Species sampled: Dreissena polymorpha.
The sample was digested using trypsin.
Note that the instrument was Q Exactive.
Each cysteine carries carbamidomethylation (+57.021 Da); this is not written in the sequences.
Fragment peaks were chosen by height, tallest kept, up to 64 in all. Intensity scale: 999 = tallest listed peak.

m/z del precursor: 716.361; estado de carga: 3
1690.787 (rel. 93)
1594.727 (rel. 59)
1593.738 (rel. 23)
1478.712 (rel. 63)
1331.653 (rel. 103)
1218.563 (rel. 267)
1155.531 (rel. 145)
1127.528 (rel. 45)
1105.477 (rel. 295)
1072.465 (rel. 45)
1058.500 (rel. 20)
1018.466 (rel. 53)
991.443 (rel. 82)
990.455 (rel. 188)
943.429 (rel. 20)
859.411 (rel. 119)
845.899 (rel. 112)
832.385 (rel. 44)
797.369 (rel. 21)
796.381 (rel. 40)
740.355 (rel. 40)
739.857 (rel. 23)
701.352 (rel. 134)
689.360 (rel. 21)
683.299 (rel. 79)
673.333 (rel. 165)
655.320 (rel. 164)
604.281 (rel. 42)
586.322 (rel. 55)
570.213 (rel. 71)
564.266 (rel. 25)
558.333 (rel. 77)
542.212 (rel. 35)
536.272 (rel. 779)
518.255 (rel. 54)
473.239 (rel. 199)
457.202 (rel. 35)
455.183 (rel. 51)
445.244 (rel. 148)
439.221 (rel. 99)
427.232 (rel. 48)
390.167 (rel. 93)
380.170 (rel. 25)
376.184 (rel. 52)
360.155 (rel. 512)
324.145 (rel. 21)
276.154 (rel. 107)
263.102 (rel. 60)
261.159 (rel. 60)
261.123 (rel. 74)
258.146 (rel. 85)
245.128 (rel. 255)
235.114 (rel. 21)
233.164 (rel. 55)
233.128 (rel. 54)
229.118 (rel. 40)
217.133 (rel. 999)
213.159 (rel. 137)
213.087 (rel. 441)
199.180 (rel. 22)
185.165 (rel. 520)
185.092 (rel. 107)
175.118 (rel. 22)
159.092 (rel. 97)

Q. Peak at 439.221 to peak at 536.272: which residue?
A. They sit 97.051 apart, and that matches proline (P) (residue mass 97.053).

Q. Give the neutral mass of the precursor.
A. The expression (m/z − 1.00728) × 3 evaluates to 2146.061 Da.

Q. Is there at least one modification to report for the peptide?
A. Nope.

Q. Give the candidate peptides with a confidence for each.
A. VLPFPDFLLDMWHPYEK
Probability correct: 99%
Other contenders: none close

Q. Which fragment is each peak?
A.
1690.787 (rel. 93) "y13"
1594.727 (rel. 59) "unassigned"
1593.738 (rel. 23) "y12"
1478.712 (rel. 63) "y11"
1331.653 (rel. 103) "y10"
1218.563 (rel. 267) "y9"
1155.531 (rel. 145) "unassigned"
1127.528 (rel. 45) "unassigned"
1105.477 (rel. 295) "y8"
1072.465 (rel. 45) "unassigned"
1058.500 (rel. 20) "unassigned"
1018.466 (rel. 53) "unassigned"
991.443 (rel. 82) "unassigned"
990.455 (rel. 188) "y7"
943.429 (rel. 20) "unassigned"
859.411 (rel. 119) "y6"
845.899 (rel. 112) "y13²⁺"
832.385 (rel. 44) "unassigned"
797.369 (rel. 21) "y12²⁺"
796.381 (rel. 40) "unassigned"
740.355 (rel. 40) "y11²⁺ isotope"
739.857 (rel. 23) "y11²⁺"
701.352 (rel. 134) "internal PDFLLD"
689.360 (rel. 21) "unassigned"
683.299 (rel. 79) "unassigned"
673.333 (rel. 165) "y5"
655.320 (rel. 164) "y5-H2O"
604.281 (rel. 42) "unassigned"
586.322 (rel. 55) "internal PDFLL"
570.213 (rel. 71) "internal DMWH"
564.266 (rel. 25) "unassigned"
558.333 (rel. 77) "unassigned"
542.212 (rel. 35) "unassigned"
536.272 (rel. 779) "y4"
518.255 (rel. 54) "y4-H2O"
473.239 (rel. 199) "internal PDFL"
457.202 (rel. 35) "unassigned"
455.183 (rel. 51) "internal MWH"
445.244 (rel. 148) "unassigned"
439.221 (rel. 99) "y3"
427.232 (rel. 48) "unassigned"
390.167 (rel. 93) "internal PYE"
380.170 (rel. 25) "unassigned"
376.184 (rel. 52) "internal DFL"
360.155 (rel. 512) "internal FPD"
324.145 (rel. 21) "internal WH"
276.154 (rel. 107) "y2"
263.102 (rel. 60) "internal DF"
261.159 (rel. 60) "internal FL"
261.123 (rel. 74) "internal PY"
258.146 (rel. 85) "y2-H2O"
245.128 (rel. 255) "internal PF"
235.114 (rel. 21) "unassigned"
233.164 (rel. 55) "internal FL-CO"
233.128 (rel. 54) "internal PY-CO"
229.118 (rel. 40) "internal LD"
217.133 (rel. 999) "internal PF-CO"
213.159 (rel. 137) "b2"
213.087 (rel. 441) "internal PD"
199.180 (rel. 22) "unassigned"
185.165 (rel. 520) "a2"
185.092 (rel. 107) "internal PD-CO"
175.118 (rel. 22) "unassigned"
159.092 (rel. 97) "immonium W"

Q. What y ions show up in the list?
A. y2, y3, y4, y5, y6, y7, y8, y9, y10, y11, y12 and y13.